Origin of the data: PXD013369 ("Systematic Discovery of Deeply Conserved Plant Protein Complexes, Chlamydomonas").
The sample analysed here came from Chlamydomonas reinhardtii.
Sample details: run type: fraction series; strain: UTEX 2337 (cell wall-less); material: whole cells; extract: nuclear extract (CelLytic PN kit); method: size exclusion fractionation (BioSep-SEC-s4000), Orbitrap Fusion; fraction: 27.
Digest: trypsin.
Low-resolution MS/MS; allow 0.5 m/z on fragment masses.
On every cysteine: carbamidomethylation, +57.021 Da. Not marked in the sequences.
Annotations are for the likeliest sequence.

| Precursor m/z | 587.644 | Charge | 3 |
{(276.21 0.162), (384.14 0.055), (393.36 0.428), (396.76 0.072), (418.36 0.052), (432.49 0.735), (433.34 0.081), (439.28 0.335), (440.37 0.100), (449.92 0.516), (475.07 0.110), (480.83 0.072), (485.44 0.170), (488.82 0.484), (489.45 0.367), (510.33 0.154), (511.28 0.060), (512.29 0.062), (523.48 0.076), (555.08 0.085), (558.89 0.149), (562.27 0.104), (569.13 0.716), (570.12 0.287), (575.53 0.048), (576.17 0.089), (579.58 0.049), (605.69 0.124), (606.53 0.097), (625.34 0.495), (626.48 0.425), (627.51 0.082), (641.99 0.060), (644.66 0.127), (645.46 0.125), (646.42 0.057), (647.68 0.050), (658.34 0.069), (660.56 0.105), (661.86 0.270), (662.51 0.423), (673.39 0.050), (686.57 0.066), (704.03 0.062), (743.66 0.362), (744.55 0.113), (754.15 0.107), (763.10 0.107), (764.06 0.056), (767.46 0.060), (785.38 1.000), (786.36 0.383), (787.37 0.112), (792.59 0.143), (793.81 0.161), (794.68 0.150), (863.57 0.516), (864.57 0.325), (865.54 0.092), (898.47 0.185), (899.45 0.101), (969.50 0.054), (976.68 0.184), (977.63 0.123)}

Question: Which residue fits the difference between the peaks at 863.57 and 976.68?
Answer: Taking the difference yields 113.11, in agreement with leucine or isoleucine (L/I), residue mass 113.08.

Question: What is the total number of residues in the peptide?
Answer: Residue count: 15.

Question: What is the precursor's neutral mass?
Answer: The value is 1759.910 Da, the product of (m/z − 1.00728) and 3.

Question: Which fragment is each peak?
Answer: y2+ = 276.21; y3+ = 439.28; y4+ = 510.33; y5+ = 625.34; y6+ = 785.38; y6++ = 393.36; y7+ = 898.47; y7++ = 449.92; y8+ = 969.50; y8++ = 485.44; y9++ = 558.89; y13++ = 763.10; b7+ = 792.59; b7++ = 396.76; b8+ = 863.57; b8++ = 432.49; b9+ = 976.68; b9++ = 488.82; b10++ = 569.13; b12++ = 661.86; b13++ = 743.66; b14++ = 793.81; y6-H2O+ = 767.46; y3+ M+1 = 440.37; y4+ M+1 = 511.28; y6+ M+1 = 786.36; b8+ M+1 = 864.57; y7+ M+1 = 899.45; b9+ M+1 = 977.63

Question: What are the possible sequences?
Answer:
- VHPVVLFAICDAYTR 99%

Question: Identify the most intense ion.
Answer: Identity of m/z 785.38: y6+ - the last 6 residues (CDAYTR), charge 1+.

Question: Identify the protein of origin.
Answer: Eukaryotic translation initiation factor 3 subunit F (CHLRE_16g654500v5, A0A2K3CT30), residues 16 to 30.

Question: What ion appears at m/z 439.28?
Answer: The peak at m/z 439.28 is the ion y3+, which here means the last 3 residues (YTR), charge 1+.

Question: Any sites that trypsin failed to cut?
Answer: There are none.